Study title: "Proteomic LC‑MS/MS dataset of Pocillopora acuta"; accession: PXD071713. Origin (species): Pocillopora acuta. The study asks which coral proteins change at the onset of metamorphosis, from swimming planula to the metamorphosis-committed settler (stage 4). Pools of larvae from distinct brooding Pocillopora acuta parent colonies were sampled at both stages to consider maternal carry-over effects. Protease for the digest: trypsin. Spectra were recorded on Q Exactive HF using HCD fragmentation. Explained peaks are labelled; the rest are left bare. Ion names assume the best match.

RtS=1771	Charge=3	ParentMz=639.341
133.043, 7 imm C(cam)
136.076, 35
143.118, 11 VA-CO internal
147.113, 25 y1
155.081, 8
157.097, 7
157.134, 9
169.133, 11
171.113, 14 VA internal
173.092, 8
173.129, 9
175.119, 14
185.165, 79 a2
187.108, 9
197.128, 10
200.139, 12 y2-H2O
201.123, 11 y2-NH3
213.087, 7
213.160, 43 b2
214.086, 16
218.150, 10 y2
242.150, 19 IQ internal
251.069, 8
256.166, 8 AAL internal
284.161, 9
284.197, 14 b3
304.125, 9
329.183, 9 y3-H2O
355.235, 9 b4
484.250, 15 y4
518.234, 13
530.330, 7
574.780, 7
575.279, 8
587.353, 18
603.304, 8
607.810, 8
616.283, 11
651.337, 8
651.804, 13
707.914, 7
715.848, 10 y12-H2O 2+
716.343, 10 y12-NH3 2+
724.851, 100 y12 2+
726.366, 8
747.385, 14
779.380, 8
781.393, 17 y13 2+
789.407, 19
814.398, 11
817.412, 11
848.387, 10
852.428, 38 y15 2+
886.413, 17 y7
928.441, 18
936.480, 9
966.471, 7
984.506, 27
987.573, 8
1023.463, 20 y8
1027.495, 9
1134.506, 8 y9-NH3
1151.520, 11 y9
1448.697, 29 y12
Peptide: IVAALPSIQHC(cam)LEHEAK
Match probability: 99%
Alternative assignments: -
Molecular formula: C84H138N24O25S
Theoretical neutral mass: 1914.9986 Da
Bonds covered: 10 of 16
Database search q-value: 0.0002